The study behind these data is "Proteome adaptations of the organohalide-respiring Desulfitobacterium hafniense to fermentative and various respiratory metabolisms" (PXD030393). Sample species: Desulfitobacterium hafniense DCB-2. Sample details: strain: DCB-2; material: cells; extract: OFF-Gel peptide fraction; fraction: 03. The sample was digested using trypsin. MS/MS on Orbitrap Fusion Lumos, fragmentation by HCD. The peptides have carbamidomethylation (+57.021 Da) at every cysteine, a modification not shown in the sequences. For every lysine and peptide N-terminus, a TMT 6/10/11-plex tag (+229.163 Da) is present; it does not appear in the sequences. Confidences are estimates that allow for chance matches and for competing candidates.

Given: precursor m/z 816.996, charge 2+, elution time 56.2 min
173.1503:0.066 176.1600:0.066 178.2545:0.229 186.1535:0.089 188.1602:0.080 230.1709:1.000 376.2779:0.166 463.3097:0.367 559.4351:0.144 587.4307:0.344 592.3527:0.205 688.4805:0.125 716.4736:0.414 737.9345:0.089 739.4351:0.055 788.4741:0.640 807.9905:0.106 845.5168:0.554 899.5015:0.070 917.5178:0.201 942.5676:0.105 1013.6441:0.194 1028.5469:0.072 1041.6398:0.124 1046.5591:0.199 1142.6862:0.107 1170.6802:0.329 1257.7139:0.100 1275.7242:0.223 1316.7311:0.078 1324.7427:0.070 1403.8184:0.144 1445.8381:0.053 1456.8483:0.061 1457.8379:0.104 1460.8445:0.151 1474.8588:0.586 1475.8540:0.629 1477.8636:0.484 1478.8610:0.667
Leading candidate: KEEPVESK
Confidence in the match: 99%
Next best: none
Modified residues: only the fixed ones | Chemical formula: C64[13C]12H128N13[15N]3O22 | Monoisotopic mass: 1631.9703 Da | Backbone bonds with an ion: 7 of 7 | From protein: Sec-independent protein translocase protein TatA (tatA, B8G0N0) | Order not fixed by the main ion series: none
Interpreted peaks:
* 230.1709 = intact tag
* 376.2779 = y1+
* 463.3097 = y2+
* 559.4351 = a1+
* 587.4307 = b1+
* 592.3527 = y3+
* 688.4805 = a2+
* 716.4736 = b2+
* 788.4741 = y5+
* 807.9905 = precursor-H2O++
* 845.5168 = b3+
* 899.5015 = y6-H2O+
* 917.5178 = y6+
* 942.5676 = b4+
* 1013.6441 = a5+
* 1028.5469 = y7-H2O+
* 1041.6398 = b5+
* 1046.5591 = y7+
* 1142.6862 = a6+
* 1170.6802 = b6+
* 1257.7139 = b7+